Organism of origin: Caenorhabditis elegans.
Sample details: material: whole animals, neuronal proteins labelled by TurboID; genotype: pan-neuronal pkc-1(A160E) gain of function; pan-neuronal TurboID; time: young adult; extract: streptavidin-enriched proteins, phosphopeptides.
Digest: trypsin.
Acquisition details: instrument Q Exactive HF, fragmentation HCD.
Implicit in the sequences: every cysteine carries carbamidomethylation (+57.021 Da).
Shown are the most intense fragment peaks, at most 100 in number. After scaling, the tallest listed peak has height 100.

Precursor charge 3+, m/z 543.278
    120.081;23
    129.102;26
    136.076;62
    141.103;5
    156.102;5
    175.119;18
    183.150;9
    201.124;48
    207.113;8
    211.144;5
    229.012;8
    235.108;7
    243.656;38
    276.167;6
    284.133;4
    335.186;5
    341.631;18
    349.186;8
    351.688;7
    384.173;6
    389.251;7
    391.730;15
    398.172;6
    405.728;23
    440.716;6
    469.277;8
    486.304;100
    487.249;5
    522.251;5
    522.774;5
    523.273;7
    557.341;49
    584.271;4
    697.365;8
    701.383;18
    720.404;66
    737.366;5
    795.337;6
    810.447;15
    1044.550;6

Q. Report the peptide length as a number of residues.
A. Its length is 13 residues.

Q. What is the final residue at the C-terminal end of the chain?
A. R = arginine.

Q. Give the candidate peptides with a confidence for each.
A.
#1 KDS[+79.9663]RDLLYAPITR (0.99)

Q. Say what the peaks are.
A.
m/z 175.119: y1
m/z 276.167: y2
m/z 389.251: y3
m/z 486.304: y4
m/z 243.656: y4 2+
m/z 557.341: y5
m/z 720.404: y6
m/z 341.631: b5 2+
m/z 795.337: b6
m/z 398.172: b6 2+
m/z 469.277: y4-NH3
m/z 701.383: y12-H3PO4 2+
m/z 697.365: b6-H3PO4
m/z 349.186: b6-H3PO4 2+
m/z 810.447: b7-H3PO4
m/z 405.728: b7-H3PO4 2+
m/z 1044.550: b9-H3PO4
m/z 522.774: b9-H3PO4 2+
m/z 183.150: internal PI-CO
m/z 207.113: internal YA-CO
m/z 211.144: internal PI
m/z 235.108: internal YA
m/z 136.076: immonium Y
m/z 523.273: b9-H3PO4 2+ 13C